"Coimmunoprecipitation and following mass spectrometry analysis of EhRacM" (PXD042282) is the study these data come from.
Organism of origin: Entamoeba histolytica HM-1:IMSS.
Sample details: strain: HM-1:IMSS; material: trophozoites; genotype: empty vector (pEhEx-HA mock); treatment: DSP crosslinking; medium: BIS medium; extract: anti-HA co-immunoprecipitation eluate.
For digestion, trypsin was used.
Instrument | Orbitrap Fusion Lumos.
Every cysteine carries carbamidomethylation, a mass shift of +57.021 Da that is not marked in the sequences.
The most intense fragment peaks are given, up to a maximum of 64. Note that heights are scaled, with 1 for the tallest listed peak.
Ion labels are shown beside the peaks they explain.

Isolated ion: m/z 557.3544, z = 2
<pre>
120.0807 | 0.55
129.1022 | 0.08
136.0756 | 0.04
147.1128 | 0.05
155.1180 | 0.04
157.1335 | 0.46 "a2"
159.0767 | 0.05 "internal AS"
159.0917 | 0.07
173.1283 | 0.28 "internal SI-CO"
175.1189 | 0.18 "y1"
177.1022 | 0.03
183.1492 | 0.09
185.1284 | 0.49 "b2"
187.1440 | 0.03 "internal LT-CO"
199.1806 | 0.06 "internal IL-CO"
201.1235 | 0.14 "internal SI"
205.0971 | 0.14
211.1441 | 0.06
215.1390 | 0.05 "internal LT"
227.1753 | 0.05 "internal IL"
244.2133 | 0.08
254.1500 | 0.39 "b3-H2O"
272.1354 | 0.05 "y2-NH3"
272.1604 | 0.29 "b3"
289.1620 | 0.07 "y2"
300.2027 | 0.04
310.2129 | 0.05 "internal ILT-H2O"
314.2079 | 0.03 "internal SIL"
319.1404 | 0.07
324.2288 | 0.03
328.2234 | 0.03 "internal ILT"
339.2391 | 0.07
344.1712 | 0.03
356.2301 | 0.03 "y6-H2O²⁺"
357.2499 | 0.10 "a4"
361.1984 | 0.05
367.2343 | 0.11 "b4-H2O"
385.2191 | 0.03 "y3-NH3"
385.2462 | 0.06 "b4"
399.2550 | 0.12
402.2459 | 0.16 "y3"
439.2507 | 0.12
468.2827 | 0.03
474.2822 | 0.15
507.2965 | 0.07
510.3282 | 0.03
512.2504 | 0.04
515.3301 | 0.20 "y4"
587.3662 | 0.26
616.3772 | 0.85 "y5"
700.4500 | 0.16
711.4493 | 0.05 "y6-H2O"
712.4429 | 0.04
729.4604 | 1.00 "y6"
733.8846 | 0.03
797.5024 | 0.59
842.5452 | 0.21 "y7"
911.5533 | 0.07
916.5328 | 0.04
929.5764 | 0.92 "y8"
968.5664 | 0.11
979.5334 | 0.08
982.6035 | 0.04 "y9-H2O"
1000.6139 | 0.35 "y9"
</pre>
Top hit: IASILTLINR [0.99]
Modifications: none
Molecular formula: C50H92N14O14
Calculated mass: 1112.6917 Da
Precursor mass error: +2.2 ppm
Intensity explained: 66%
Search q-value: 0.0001
Source protein: Ral GTPase-activating protein subunit alpha/beta N-terminal domain-containing protein (EHI_166480, C4M7F4)
Position in protein: 500-509
Organism: Entamoeba histolytica
Neutral mass: 1112.694 Da
Probably mixed in: FGNPLIIWR/2 at m/z 558.32, with 205.0971 b2, 319.1404 b3, 361.1984 y2, 474.2822 y3, 587.3662 y4, 700.4500 y5, 797.5024 y6, 968.5664 y8